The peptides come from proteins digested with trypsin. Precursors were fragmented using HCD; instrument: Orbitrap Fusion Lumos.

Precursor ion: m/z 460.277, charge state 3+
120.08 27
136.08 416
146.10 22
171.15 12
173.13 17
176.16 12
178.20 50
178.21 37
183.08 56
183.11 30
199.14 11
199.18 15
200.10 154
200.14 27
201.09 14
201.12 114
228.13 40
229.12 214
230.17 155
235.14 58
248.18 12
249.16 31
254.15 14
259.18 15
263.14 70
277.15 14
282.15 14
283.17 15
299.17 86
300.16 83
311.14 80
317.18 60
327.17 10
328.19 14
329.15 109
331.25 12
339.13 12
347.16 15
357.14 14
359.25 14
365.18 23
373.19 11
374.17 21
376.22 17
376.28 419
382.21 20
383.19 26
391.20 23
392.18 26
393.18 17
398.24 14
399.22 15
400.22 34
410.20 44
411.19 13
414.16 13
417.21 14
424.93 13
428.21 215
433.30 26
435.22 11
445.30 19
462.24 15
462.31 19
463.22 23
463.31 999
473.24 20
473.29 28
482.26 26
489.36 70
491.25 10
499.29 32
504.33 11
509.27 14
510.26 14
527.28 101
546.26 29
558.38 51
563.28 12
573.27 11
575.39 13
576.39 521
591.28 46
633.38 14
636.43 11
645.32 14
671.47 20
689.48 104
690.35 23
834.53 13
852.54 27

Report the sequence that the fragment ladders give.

The neutral mass calculated from the precursor m/z 460.277 and charge 3+ is 1377.809 Da.

y fragments, read from the C-terminus, starting with one water and one proton (19.018):
y1 376.28: +357.26 = K(+229.16)
y2 463.31: +87.03 = S
y3 576.39: +113.08 = L/I
y4 689.48: +113.09 = L/I
y5 852.54: +163.06 = Y
What remains between the final y ion and the whole peptide (MH+)? 526.28 = a gap of unknown composition

b series, N-terminal end first, starting from the mass of a proton (1.007):
b2 229.12: +228.11 = a mass that would fit D + L/I, or E + V, or M + P
b3 300.16: +71.04 = A
b4 428.21: +128.05 = Q
b5 527.28: +99.07 = V
b6 690.35: +163.07 = Y

That gives [228.11 Da]AQVYLLSK[TMT6plex]; these steps do not settle the rest. Each L may be isoleucine.

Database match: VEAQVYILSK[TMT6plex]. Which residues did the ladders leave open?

Gap 228.11 -> VE (228.111)
Calculated mass 1377.807 Da; observed 1377.809 Da.

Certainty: 99%
Identified fragments:
| m/z | ion |
|---|---|
| 136.08 | Imm-Y |
| 183.08 | int. EA-H2O |
| 200.10 | int. AQ |
| 200.14 | int. QV-CO |
| 201.09 | int. EA |
| 201.12 | a2+ |
| 228.13 | int. QV |
| 229.12 | b2+ |
| 230.17 | intact tag |
| 235.14 | int. VY-CO |
| 249.16 | int. YI-CO |
| 263.14 | int. VY |
| 277.15 | int. YI |
| 282.15 | b3-H2O+ |
| 299.17 | int. AQV |
| 300.16 | b3+ |
| 311.14 | int. EAQ-H2O |
| 329.15 | int. EAQ |
| 359.25 | y1-NH3+ |
| 376.22 | int. VYI |
| 376.28 | y1+ |
| 391.20 | int. QVY |
| 400.22 | a4+ |
| 410.20 | b4-H2O+ |
| 411.19 | b4-NH3+ |
| 428.21 | b4+ |
| 445.30 | y2-H2O+ |
| 462.24 | int. AQVY |
| 463.31 | y2+ |
| 499.29 | a5+ |
| 509.27 | b5-H2O+ |
| 510.26 | b5-NH3+ |
| 527.28 | b5+ |
| 558.38 | y3-H2O+ |
| 576.39 | y3+ |
| 671.47 | y4-H2O+ |
| 689.48 | y4+ |
| 690.35 | b6+ |
| 834.53 | y5-H2O+ |
| 852.54 | y5+ |